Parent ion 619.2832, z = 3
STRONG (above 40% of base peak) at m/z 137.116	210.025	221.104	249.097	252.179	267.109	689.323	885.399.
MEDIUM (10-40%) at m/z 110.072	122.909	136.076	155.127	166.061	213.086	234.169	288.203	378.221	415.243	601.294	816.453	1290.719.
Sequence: EHPDPGSK(+8.01)DPEEDYPK(+8.01)
Confidence: 0.90
Mods: a heavy SILAC label on K8 and a heavy SILAC label on K16
Mass error: +1.9 ppm
Share of listed intensity explained: 72%
Bond coverage: 6 of 15
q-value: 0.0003
Protein: Set1/Ash2 histone methyltransferase complex subunit ASH2 (ASH2L, Q9UBL3)
Order taken from the database: E1-H2, P3-D4, P5-D9, P10-D13
Fragment matches:
H immonium: 110.072
Y immonium: 136.076
y1-H2O: 137.116
y1: 155.127
int PD: 213.086
y2-H2O: 234.169
b2-H2O: 249.097
y2: 252.179
b2: 267.109
int PGSK(+8.01): 378.221
y3: 415.243
y12²⁺: 689.323
y7: 885.399

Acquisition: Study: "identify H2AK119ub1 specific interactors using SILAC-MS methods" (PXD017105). In terms of species, the sample is from Homo sapiens. Peptides were generated by digestion with trypsin. Mass spectrometer: Q Exactive. Fragmentation method: HCD.